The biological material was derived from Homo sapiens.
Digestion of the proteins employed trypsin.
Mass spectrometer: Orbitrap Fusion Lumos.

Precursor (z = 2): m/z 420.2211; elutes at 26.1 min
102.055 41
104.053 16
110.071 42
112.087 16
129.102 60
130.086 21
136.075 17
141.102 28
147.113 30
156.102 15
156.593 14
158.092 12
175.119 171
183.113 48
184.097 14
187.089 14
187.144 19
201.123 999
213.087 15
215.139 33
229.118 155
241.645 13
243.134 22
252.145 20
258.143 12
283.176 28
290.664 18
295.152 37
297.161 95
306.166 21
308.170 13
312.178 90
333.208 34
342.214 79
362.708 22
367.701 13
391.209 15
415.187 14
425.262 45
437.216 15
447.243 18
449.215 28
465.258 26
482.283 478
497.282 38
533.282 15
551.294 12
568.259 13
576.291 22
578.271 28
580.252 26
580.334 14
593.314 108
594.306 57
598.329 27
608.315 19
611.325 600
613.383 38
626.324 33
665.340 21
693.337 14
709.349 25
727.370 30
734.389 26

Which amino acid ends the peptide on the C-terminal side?
Arginine, R.

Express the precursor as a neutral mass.
838.428 Da, which is the difference m/z − 1.00728 multiplied by 2.

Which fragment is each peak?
{"175.119": "y1+ +R", "312.178": "y2+ +H", "425.262": "y3+ +L", "482.283": "y4+ +G", "241.645": "y4++", "611.325": "y5+ +E", "306.166": "y5++", "362.708": "y6++ +L", "229.118": "b2+ +DL", "415.187": "b4+ +EG", "158.092": "y1-NH3+", "295.152": "y2-NH3+", "465.258": "y4-NH3+", "593.314": "y5-H2O+", "297.161": "y5-H2O++", "201.123": "a2+", "215.139": "internal LE-CO", "243.134": "internal LE", "308.170": "internal GLH", "437.216": "internal EGLH", "102.055": "immonium E", "110.071": "immonium H", "112.087": "immonium R-NH3"}

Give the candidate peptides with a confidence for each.
1. DLEGLHR, 99%